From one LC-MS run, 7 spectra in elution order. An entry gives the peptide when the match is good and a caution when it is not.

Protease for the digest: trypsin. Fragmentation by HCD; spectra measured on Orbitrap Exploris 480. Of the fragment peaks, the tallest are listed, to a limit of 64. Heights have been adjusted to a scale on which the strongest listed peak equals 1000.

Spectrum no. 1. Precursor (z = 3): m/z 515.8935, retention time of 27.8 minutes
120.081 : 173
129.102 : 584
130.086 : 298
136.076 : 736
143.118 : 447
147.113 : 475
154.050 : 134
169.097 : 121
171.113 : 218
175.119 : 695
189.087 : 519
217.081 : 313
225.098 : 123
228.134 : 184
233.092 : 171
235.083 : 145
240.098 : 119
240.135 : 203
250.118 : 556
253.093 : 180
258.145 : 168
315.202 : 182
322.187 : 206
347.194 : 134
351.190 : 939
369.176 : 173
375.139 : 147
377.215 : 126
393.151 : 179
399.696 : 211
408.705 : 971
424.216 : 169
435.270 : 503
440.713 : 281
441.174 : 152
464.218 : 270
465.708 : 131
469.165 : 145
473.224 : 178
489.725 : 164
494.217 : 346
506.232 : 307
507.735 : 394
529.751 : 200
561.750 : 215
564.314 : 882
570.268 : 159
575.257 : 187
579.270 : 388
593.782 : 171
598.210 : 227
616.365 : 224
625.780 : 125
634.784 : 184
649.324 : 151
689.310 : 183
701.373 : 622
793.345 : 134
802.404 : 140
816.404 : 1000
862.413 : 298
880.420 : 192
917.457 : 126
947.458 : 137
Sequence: NYEQMGPMM(ox)MK(me)R (outside chance); or NYEQMGPMMM(ox)K(me)R (outside chance); or NYEQMGPM(ox)MMK(me)R (outside chance)
The site of the modification is ambiguous.
Assignments (first sequence): 136.076 is Imm-Y | 175.119 is y(1) | 250.118 is a(2) | 440.713 is y(7)(2+) | 506.232 is y(8)(2+) | 561.750 is y(9)-NH3(2+) | 570.268 is y(9)(2+) | 625.780 is y(10)-H2O(2+) | 634.784 is y(10)(2+) | 880.420 is y(7) | 947.458 is y(8)-CH4SO

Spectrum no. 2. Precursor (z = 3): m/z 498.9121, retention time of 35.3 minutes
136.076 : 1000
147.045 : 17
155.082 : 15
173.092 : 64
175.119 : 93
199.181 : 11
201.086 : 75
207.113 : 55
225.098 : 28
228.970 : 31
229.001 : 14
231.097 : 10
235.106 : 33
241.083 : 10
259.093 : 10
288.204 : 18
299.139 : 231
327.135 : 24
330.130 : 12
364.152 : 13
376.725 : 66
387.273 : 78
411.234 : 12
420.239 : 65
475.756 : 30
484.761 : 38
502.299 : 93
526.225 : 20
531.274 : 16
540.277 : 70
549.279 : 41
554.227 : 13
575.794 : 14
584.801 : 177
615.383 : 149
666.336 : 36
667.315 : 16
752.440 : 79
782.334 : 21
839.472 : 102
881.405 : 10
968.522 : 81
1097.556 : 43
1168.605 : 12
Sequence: no confident match

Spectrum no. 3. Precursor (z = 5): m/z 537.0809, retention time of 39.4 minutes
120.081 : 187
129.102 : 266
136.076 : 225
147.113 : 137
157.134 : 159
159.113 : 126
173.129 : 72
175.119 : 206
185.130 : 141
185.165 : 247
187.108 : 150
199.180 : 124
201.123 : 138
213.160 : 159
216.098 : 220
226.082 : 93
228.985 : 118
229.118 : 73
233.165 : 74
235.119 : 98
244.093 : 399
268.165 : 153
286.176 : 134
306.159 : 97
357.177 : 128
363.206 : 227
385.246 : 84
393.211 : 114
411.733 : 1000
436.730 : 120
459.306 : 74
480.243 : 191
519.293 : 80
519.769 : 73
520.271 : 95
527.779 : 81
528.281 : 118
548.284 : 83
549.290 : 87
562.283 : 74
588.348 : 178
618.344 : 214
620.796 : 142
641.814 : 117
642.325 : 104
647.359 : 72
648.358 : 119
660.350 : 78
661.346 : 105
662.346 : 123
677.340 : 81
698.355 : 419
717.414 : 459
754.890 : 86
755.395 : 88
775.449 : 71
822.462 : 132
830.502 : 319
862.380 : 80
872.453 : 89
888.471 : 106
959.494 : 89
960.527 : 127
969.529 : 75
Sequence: no reliable match

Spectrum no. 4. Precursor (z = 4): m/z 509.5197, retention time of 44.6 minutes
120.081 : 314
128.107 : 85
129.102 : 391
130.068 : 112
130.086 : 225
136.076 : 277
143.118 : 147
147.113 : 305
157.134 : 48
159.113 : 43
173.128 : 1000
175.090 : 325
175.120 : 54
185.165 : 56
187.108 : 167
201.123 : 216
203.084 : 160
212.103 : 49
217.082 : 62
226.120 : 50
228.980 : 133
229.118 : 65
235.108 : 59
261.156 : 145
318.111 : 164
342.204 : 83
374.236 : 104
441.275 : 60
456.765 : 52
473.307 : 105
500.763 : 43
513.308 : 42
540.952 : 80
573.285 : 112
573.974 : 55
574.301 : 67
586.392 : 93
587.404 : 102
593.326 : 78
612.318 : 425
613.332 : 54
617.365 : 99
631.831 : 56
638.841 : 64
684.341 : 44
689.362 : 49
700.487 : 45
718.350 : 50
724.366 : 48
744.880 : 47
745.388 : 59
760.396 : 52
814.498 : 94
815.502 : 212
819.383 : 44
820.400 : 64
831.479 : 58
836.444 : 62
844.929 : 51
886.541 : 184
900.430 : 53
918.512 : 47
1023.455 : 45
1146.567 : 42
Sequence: SIDVTK(me)DPTEVFK(me)AEAEK (outside chance); or SIDVTKD(me)PTEVFK(me)AEAEK (outside chance); or SIDVTK(me)DPTEVFKAE(me)AEK (outside chance); or SIDVTKDPTE(me)VFK(me)AEAEK (outside chance)
The site of the modification is ambiguous.
Assignments (first sequence): 120.081 is Imm-F | 129.102 is y(1)-H2O | 130.068 is y(2)-NH3(2+) | 130.086 is y(1)-NH3 | 147.113 is y(1) | 173.128 is a(2) | 201.123 is b(2) | 540.952 is y(14)(3+) | 573.974 is y(15)(3+) | 574.301 is y(10)-H2O(2+) | 612.318 is y(16)(3+) | 631.831 is y(11)(2+) | 689.362 is y(12)(2+) | 760.396 is y(13)(2+) | 836.444 is y(7) | 844.929 is b(15)(2+)

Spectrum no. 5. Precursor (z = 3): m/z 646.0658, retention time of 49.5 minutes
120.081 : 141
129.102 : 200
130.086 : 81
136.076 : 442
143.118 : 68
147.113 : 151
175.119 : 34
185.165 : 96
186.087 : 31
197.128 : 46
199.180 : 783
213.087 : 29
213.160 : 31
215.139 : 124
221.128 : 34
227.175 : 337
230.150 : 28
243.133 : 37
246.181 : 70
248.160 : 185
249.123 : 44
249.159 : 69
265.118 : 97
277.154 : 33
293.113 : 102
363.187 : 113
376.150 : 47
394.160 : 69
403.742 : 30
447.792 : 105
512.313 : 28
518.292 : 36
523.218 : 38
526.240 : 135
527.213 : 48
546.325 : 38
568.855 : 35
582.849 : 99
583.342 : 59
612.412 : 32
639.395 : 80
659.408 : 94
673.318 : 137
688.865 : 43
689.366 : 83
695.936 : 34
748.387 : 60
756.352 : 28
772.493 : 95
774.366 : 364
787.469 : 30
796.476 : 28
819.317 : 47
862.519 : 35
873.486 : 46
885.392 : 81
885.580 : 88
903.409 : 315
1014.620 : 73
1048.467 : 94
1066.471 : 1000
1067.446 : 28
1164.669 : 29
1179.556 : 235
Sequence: LVK(me)EKPNVELILNSVVK (uncertain); or LVKEK(me)PNVELILNSVVK (uncertain); or LVKE(me)KPNVELILNSVVK (outside chance)
The site of the modification is ambiguous.
Assignments (first sequence): 129.102 is y(1)-H2O | 130.086 is y(1)-NH3 | 147.113 is y(1) | 185.165 is a(2) | 213.160 is b(2) | 246.181 is y(2) | 403.742 is b(7)-NH3(2+) | 546.325 is y(5) | 582.849 is b(10)(2+) | 612.412 is b(5) | 639.395 is b(11)(2+) | 659.408 is y(6) | 695.936 is b(12)(2+) | 772.493 is y(7) | 787.469 is b(14)-H2O(2+) | 796.476 is b(14)(2+) | 862.519 is y(15)(2+) | 885.580 is y(8) | 1014.620 is y(9)

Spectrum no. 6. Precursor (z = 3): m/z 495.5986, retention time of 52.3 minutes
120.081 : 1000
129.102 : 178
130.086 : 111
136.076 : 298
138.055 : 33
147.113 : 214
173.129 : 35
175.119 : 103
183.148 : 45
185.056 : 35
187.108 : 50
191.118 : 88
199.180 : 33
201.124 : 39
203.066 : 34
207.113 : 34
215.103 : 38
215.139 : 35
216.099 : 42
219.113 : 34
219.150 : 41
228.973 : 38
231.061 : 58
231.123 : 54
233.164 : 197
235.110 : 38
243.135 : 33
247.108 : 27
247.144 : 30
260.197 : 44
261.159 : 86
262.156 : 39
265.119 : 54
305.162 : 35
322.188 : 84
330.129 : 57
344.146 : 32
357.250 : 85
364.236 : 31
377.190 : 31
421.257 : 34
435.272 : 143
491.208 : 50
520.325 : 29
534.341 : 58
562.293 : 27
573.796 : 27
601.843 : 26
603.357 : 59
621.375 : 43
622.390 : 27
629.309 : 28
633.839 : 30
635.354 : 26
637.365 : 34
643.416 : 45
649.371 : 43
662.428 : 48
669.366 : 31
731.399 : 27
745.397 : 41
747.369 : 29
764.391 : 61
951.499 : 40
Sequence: FAM(ox)GDFGK(me)LDLIK (outside chance); or FAM(ox)GDFGKLD(me)LIK (outside chance); or FAM(ox)GD(me)FGKLDLIK (outside chance)
The site of the modification is ambiguous.
Assignments (first sequence): 120.081 is Imm-F | 129.102 is y(1)-H2O | 130.086 is y(1)-NH3 | 147.113 is y(1) | 191.118 is a(2) | 219.113 is b(2) | 260.197 is y(2) | 601.843 is y(11)-CH4SO(2+) | 633.839 is y(11)(2+) | 637.365 is y(12)-CH4SO(2+) | 669.366 is y(12)(2+)

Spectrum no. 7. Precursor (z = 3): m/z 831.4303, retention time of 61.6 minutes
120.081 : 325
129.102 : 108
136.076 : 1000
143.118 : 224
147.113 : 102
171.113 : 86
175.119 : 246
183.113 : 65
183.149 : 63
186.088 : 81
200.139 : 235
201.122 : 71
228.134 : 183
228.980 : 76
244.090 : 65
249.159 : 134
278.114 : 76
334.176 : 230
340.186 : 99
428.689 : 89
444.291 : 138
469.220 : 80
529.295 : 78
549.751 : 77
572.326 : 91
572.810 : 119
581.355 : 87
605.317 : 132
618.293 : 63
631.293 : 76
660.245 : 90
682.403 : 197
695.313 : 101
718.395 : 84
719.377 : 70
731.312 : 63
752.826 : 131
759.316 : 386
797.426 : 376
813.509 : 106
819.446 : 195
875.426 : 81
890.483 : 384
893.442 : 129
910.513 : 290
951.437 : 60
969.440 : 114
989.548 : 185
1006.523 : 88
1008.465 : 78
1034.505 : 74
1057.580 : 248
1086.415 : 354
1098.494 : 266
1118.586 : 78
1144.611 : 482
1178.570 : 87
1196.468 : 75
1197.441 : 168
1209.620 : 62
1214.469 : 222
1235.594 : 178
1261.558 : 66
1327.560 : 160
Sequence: NIYK(me)DASSLGDGLSFLDTHAVVR (uncertain); or NIYKD(me)ASSLGDGLSFLDTHAVVR (outside chance)
The site of the modification is ambiguous.
Assignments (first sequence): 120.081 is Imm-F | 136.076 is Imm-Y | 143.118 is internal LG-CO | 171.113 is internal LG | 175.119 is y(1) | 183.113 is internal SL-H2O | 200.139 is a(2) | 201.122 is internal SL | 228.134 is b(2) | 444.291 is y(4) | 529.295 is y(9)(2+) | 572.810 is y(10)(2+) | 581.355 is y(5) | 618.293 is b(12)(2+) | 682.403 is y(6) | 719.377 is b(6) | 797.426 is y(7) | 875.426 is b(8)-H2O | 893.442 is b(8) | 910.513 is y(8) | 1006.523 is b(9) | 1057.580 is y(9) | 1144.611 is y(10) | 1178.570 is b(11) | 1235.594 is b(12)